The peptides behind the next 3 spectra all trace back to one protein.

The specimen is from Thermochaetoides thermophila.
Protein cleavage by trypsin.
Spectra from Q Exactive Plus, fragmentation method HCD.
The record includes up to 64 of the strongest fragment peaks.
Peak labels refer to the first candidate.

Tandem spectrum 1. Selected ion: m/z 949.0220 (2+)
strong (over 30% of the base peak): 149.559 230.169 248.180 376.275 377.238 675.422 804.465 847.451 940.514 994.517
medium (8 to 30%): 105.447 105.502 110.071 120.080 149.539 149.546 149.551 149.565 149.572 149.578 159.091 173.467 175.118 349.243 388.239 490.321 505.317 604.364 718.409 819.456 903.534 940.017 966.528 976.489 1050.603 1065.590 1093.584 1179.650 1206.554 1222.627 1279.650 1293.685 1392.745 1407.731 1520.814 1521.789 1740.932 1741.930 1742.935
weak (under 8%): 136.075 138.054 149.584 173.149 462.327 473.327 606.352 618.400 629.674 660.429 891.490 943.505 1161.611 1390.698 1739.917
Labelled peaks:
120.080  Imm-F
230.169  whole tag
349.243  a1
376.275  y1
377.238  b1
462.327  a2
490.321  b2
505.317  y2
604.364  b3
618.400  y3
675.422  y4
718.409  b4
804.465  y5
819.456  a5
847.451  b5
903.534  y6
940.017  prec-H2O²⁺
940.514  prec-NH3²⁺
966.528  a6
994.517  b6
1050.603  y7
1065.590  a7
1093.584  b7
1179.650  y8
1222.627  b8
1279.650  b9
1293.685  y9
1390.698  y10-NH3
1392.745  b10
1407.731  y10
1520.814  y11
1521.789  b11
Shortlist:
* [TMT6plex]-FINNEFVEGIEK[TMT6plex] | secure, 99%

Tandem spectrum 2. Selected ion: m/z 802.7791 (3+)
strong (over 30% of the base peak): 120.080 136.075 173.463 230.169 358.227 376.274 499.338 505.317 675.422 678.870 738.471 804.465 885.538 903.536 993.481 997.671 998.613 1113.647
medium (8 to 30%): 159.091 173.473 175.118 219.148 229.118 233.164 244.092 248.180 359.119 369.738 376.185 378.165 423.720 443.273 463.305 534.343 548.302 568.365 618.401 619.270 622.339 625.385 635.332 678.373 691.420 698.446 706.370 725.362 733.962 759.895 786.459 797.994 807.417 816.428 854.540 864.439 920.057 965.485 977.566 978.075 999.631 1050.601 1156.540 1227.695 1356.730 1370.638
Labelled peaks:
120.080  Imm-F
229.118  internal IN[Deamidated]
230.169  whole tag
244.092  internal NE
358.227  b1
359.119  internal N[Deamidated]NE
376.185  internal FIN[Deamidated]
376.274  y1
505.317  y2
568.365  b3
618.401  y3
625.385  b4
675.422  y4
738.471  b5
786.459  y5-H2O
804.465  y5
885.538  b6
903.536  y6
998.613  b7
1050.601  y7
1113.647  b8
1227.695  b9
1356.730  b10
Shortlist:
* [TMT6plex]-QPIGLFIN[Deamidated]NEFVEGIEK[TMT6plex] | probable, 95%

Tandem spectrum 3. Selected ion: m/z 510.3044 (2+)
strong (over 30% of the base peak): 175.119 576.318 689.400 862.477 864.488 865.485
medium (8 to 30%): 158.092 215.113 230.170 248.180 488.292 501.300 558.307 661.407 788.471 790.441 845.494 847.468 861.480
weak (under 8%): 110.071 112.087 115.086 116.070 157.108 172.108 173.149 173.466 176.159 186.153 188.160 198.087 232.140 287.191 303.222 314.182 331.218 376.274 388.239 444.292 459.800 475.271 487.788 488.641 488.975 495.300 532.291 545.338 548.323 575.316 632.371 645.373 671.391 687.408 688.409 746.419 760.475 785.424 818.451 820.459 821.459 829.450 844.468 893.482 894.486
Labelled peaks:
112.087  Imm-R-NH3
157.108  y1-H2O
158.092  y1-NH3
175.119  y1
215.113  y2-NH3
230.170  whole tag
232.140  y2
303.222  a1
314.182  y3-NH3
331.218  b1
388.239  b2
444.292  y4
475.271  b3
501.300  prec-H2O²⁺
545.338  y5
548.323  a4
558.307  b4-H2O
576.318  b4
632.371  y6
661.407  a5
671.391  b5-H2O
689.400  b5
760.475  a6
788.471  b6
845.494  b7
Shortlist:
* [TMT6plex]-TGSTLVGR | secure, 99%

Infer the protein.
aldehyde dehydrogenase (NAD(+)) (CTHT_0006570, G0RYG1, Chaetomium thermophilum).

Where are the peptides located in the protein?
QPIGLFINNEFVEGIEK (111-127), FINNEFVEGIEK (116-127), TGSTLVGR (334-341).

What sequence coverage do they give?
25 of 590 residues covered (4%).